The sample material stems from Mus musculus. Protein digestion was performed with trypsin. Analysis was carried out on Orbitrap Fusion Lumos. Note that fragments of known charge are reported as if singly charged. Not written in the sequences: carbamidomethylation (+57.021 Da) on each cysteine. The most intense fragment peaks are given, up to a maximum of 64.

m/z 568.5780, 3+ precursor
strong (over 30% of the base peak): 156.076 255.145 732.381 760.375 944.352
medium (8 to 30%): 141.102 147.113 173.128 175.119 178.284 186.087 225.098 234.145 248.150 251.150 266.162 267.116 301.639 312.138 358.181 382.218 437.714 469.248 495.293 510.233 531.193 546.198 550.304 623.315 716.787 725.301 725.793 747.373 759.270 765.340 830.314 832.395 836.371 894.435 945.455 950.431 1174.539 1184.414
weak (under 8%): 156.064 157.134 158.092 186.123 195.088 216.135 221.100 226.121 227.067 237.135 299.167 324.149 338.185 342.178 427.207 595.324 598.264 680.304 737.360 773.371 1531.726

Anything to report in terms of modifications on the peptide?
No, nothing to report.

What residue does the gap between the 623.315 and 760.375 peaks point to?
The gap comes to 137.060. The residue that fits is histidine (H), residue mass 137.059.

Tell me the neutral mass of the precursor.
1702.712 Da, which is the difference m/z − 1.00728 multiplied by 3.

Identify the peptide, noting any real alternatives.
#1 HKEDLHNANDCDVH (99%)

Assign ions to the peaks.
156.076 is y1 | 732.381 is a6 | 760.375 is b6 | 255.145 is y2 | 944.352 is y8 | 510.233 is b4 | 725.301 is b12^2 | 623.315 is b5 | 437.714 is b7^2 | 945.455 is b8 | 266.162 is b2 | 1174.539 is b10 | 716.787 is b12-NH3^2 | 759.270 is y6 | 186.087 is NA internal | 830.314 is y7 | 251.150 is LH internal | 248.150 is b2-H2O | 158.092 is NA-CO internal | 237.135 is y2-H2O | 595.324 is a5

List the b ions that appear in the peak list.
b2, b4, b5, b6, b7, b8, b10 and b12.

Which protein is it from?
SRSF protein kinase 1 (Srpk1, O70551), residues 376 to 389.